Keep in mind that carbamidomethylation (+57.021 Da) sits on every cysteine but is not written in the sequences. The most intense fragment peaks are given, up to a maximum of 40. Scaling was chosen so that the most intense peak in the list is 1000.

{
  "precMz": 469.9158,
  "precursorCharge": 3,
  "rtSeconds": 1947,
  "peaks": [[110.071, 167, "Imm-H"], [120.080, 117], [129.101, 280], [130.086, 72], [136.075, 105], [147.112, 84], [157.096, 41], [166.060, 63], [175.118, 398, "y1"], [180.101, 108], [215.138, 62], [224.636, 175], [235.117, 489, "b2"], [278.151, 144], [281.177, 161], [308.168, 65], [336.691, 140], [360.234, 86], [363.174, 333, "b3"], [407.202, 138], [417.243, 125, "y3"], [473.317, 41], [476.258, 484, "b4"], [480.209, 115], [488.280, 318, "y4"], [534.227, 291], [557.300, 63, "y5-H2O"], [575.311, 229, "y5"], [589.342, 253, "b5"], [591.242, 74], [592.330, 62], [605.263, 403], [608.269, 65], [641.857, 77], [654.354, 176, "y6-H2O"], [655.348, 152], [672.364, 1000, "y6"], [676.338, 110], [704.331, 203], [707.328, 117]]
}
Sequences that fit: {"PHQIIM(ox)PSAIER": "very strong, 99%"}
Mods: oxidation on M6; Elemental formula: C61H102N18O18S; Explained intensity: 53%; Bonds covered: 9 of 11; Protein: Ubiquitin carboxyl-terminal hydrolase 9X (USP9X, Q93008); Protein's organism: Homo sapiens; Observed mass: 1406.726 Da; Order not fixed by the main ion series: P1-H2, I10-E11

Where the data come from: The material is from Homo sapiens. Digest: trypsin. The spectra were recorded with HCD fragmentation.